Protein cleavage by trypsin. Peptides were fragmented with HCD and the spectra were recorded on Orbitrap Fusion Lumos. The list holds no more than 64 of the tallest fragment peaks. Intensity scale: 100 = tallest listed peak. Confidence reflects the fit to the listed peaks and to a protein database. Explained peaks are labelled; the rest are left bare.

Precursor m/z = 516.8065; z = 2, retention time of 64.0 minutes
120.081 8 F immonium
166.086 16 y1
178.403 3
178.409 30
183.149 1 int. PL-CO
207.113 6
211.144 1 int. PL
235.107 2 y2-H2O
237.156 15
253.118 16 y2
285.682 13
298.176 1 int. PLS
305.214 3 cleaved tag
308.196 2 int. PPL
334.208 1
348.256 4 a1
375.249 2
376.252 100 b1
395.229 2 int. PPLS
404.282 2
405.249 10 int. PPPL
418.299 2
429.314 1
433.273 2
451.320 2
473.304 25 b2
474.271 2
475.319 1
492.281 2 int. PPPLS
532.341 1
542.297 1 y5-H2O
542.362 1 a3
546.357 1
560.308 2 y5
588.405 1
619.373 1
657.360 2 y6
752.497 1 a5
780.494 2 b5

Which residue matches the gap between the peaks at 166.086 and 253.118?
Between the peaks lies a gap of 87.032, matching serine (S), for which the residue mass is 87.032.

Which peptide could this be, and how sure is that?
[+304.2071]-APPPLSF
How sure: 0.90
Not ruled out: none

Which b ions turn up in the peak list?
b1, b2 and b5.